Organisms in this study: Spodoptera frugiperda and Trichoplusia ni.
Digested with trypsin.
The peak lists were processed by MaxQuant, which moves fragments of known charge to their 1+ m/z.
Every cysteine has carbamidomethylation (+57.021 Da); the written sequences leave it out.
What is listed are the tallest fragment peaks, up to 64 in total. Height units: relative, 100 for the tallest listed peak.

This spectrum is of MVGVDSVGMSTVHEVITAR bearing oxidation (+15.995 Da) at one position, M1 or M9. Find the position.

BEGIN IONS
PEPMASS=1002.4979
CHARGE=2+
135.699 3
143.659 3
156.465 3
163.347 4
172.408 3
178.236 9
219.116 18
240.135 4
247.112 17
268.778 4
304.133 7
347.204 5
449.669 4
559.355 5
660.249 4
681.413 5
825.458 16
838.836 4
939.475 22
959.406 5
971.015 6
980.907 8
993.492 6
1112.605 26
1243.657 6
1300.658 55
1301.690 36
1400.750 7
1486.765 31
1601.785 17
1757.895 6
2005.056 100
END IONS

The site is M1, that is, M[Oxidation]VGVDSVGMSTVHEVITAR. Checked against b2 at 247.112, y12 at 1300.658 and y14 at 1486.765: M1 fits, no fit for M9.

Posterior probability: 99%
Fragment assignments: 347.204 y3; 559.355 y5; 825.458 y7; 1112.605 y10; 1243.657 y11; 1300.658 y12; 1486.765 y14; 1601.785 y15; 1757.895 y17; 247.112 b2; 304.133 b3; 240.135 b3-CH4SO; 219.116 a2; 993.492 prec-H2O^2